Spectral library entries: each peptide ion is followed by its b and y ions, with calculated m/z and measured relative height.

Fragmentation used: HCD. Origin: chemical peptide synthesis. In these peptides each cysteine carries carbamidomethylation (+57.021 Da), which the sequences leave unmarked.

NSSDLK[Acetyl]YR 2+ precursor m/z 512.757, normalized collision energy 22
175.119   16 y1 | 202.082   60 b2 | 289.114   20 b3 | 338.182   38 y2 | 404.141   18 b4 | 412.219   8 y6++ | 455.735   38 y7++ | 508.288   60 y3
517.225   4 b5 | 621.372   39 y4 | 687.331   8 b6 | 736.399   94 y5 | 823.431   100 y6 | 910.463   20 y7

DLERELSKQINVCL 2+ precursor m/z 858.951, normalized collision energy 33
132.102   3 y1 | 229.118   9 b2 | 292.133   100 y2 | 358.161   3 b3 | 391.201   10 y3 | 486.261   4 b8++ | 505.244   4 y4 | 514.262   9 b4
550.291   30 b9++ | 606.833   22 b10++ | 618.328   3 y5 | 643.305   14 b5 | 663.854   17 b11++ | 680.374   2 y11++ | 713.388   18 b12++ | 744.896   1 y12++
746.387   2 y6 | 756.389   31 b6 | 793.404   5 b13++ | 801.438   2 y13++ | 843.421   25 b7 | 874.482   2 y7 | 961.514   1 y8 | 971.516   24 b8
1099.574   16 b9 | 1212.658   8 b10 | 1326.701   3 b11

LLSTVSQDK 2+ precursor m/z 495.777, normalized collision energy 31
147.113   3 y1 | 227.175   20 b2 | 262.140   3 y2 | 314.207   2 b3 | 390.198   2 y3 | 477.230   15 y4 | 576.299   14 y5 | 677.346   11 y6
764.378   100 y7 | 877.463   12 y8

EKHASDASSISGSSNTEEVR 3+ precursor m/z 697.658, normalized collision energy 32
175.119   13 y1 | 258.145   3 b2 | 274.187   15 y2 | 370.172   1 b7++ | 395.204   2 b3 | 403.230   10 y3 | 413.688   5 b8++ | 417.701   3 y7++
457.204   23 b9++ | 461.217   5 y8++ | 466.241   4 b4 | 489.728   1 y9++ | 513.746   10 b10++ | 532.273   16 y4 | 533.244   11 y10++ | 553.273   3 b5
557.262   11 b11++ | 585.773   6 b12++ | 589.786   2 y11++ | 629.289   5 b13++ | 633.320   21 y5 | 668.300   4 b6 | 739.337   8 b7 | 747.363   27 y6
826.369   9 b8 | 834.395   39 y7 | 913.401   35 b9 | 917.414   2 y18++ | 921.427   32 y8 | 978.449   74 y9 | 981.462   1 y19++ | 1026.485   13 b10
1065.481   100 y10 | 1113.517   4 b11 | 1170.539   1 b12 | 1178.565   5 y11

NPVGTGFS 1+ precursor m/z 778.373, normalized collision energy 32
212.103   53 b2 | 311.171   100 b3 | 368.193   16 b4 | 469.241   15 b5 | 664.330   33 y7